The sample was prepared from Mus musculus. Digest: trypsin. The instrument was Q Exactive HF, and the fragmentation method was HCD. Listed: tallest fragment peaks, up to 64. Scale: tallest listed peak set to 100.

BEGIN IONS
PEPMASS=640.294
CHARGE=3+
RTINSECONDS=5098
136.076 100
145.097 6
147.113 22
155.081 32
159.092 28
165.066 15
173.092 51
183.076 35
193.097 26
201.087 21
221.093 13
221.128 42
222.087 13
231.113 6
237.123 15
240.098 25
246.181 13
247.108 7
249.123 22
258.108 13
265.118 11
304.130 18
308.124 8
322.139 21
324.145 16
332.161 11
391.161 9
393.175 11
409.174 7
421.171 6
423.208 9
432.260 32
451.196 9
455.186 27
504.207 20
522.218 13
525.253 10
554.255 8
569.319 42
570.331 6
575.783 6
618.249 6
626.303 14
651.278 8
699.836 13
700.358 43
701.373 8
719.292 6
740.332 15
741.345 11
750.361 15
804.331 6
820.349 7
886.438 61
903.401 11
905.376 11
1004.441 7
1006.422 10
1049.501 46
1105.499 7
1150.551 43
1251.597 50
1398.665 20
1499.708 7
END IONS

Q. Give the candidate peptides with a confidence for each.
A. (+42.01)-ASGYSFTNYWMHWVK (confidence 0.85)

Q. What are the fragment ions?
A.
- Imm-Y, 136.076
- y1+, 147.113
- Imm-W, 159.092
- a2+, 173.092
- b2-H2O+, 183.076
- internal GY-CO, 193.097
- b2+, 201.087
- internal GY, 221.093
- internal FT-CO, 221.128
- internal FT-H2O, 231.113
- b3-H2O+, 240.098
- y2+, 246.181
- internal FT, 249.123
- b3+, 258.108
- internal SGY, 308.124
- internal HW, 324.145
- a4+, 393.175
- b4+, 421.171
- y3+, 432.260
- internal WMH, 455.186
- y7++, 525.253
- internal MHWV, 554.255
- y4+, 569.319
- internal YWMH, 618.249
- y5+, 700.358
- y6+, 886.438
- y14++, 903.401
- y7+, 1049.501

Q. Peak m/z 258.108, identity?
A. The ion at m/z 258.108 is b3+, corresponding to the first 3 residues (ASG), charge 1+.

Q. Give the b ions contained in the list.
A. b2, b3 and b4.

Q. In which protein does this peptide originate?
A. IgG1 heavy chain VDJ region (X5J5F7), residues 16 to 30.